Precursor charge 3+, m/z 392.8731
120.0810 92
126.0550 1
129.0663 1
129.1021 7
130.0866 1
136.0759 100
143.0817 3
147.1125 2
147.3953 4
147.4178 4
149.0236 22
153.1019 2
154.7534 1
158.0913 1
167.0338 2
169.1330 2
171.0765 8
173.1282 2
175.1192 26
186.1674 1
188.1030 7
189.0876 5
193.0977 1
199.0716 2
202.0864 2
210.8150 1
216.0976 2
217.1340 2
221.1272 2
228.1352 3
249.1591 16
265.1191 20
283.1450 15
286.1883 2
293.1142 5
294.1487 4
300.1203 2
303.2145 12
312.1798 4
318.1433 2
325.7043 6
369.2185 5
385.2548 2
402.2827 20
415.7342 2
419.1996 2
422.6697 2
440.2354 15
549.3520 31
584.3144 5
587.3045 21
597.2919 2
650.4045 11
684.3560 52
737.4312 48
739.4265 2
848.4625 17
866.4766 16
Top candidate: FYESTFVKR
Posterior probability: 0.99
Modifications: none
Molecular formula: C56H81N13O15
Calculated mass: 1175.5975 Da
Error: -0.0 ppm
Intensity explained: 68%
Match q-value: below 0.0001
Taxon: Trichoplusia ni
Precursor neutral mass: 1175.597 Da
Fragment annotation: 120.0810 (Imm-F), 136.0759 (Imm-Y), 158.0913 (y(1)-NH3), 171.0765 (int(ST-H2O)), 175.1192 (y(1)), 189.0876 (int(ST)), 265.1191 (int(YE-CO)), 283.1450 (a(2)), 286.1883 (y(2)-NH3), 293.1142 (int(YE)), 303.2145 (y(2)), 325.7043 (y(5)++), 369.2185 (y(6)++), 385.2548 (y(3)-NH3), 402.2827 (y(3)), 549.3520 (y(4)), 650.4045 (y(5)), 737.4312 (y(6)), 848.4625 (y(7)-H2O), 866.4766 (y(7))

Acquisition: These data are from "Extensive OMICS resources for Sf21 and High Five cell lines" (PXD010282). Species in the dataset: Spodoptera frugiperda and Trichoplusia ni. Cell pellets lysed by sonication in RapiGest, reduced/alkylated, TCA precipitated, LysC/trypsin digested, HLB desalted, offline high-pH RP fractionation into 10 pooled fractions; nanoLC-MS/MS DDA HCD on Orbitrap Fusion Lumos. Sample details: strain: High Five; material: cells; extract: tryptic peptides, high pH reversed-phase prefractionated; method: MaxQuant Andromeda peak list, HCD FTMS. Protein cleavage by trypsin. Where isotope peaks gave a fragment's charge, it was converted to its singly charged m/z.